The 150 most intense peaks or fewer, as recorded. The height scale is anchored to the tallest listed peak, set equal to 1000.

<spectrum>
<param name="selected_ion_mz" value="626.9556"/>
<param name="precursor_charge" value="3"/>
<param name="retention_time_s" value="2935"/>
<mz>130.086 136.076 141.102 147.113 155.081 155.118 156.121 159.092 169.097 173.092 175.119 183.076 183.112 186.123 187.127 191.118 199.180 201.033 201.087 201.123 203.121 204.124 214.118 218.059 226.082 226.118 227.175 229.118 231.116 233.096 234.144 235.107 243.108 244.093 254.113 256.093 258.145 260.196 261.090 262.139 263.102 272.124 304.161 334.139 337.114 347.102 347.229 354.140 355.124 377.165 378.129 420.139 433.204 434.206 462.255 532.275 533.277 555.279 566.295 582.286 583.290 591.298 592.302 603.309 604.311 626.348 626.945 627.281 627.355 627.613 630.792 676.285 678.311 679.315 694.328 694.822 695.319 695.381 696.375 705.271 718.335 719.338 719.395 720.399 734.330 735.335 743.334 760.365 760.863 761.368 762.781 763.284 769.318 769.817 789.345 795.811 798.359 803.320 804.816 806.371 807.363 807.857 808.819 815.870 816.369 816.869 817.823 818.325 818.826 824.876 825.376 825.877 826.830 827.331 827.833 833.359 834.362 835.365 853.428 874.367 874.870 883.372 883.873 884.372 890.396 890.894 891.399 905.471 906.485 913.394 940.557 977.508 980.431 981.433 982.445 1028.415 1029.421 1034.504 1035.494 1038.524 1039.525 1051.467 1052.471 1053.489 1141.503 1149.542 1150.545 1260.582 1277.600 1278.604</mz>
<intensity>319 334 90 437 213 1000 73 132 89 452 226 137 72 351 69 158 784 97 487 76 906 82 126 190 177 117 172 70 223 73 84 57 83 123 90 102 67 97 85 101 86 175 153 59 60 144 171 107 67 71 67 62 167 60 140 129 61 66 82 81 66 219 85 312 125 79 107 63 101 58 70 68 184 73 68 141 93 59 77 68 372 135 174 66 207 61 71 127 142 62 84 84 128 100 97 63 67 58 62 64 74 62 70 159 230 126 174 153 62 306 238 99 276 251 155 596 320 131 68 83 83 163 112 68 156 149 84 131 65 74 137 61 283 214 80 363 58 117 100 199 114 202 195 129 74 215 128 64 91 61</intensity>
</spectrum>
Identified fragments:
  147.113 y1 +K
  260.196 y2 +L
  347.229 y3 +S
  462.255 y4 +D
  591.298 y5 +E
  719.395 y6 +K
  905.471 y7 +W
  1149.542 y9 +DE
  1277.600 y10 +Q
  824.876 y13(2+) +ENQ
  890.396 y14(2+) +M
  231.116 b2 +VM
  130.086 y1-17
  1260.582 y10-17
  630.792 y10-17(2+)
  694.328 y11-18(2+)
  694.822 y11-17(2+)
  815.870 y13-18(2+)
  816.369 y13-17(2+)
  203.121 a2
  159.092 W immonium
  204.124 a2 iso1
  592.302 y5 iso1
  695.319 y11-17(2+) iso1
  720.399 y6 iso1
  816.869 y13-17(2+) iso1
  825.376 y13(2+) iso1
  825.877 y13(2+) iso2
  890.894 y14(2+) iso1
  891.399 y14(2+) iso2
  1150.545 y9 iso1
  1278.604 y10 iso1
Matches:
1. VMENQQDEWKEDSLK - 99%
Error: -0.8 ppm
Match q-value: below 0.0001
Species: Sparus aurata
Neutral mass: 1877.845 Da

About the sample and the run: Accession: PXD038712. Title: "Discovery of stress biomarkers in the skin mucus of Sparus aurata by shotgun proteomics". The sample was prepared from Sparus aurata. Recorded for this sample: material: skin mucus; treatment: hypoxia. The proteins were cleaved with trypsin. Tandem mass spectra were obtained on Q Exactive.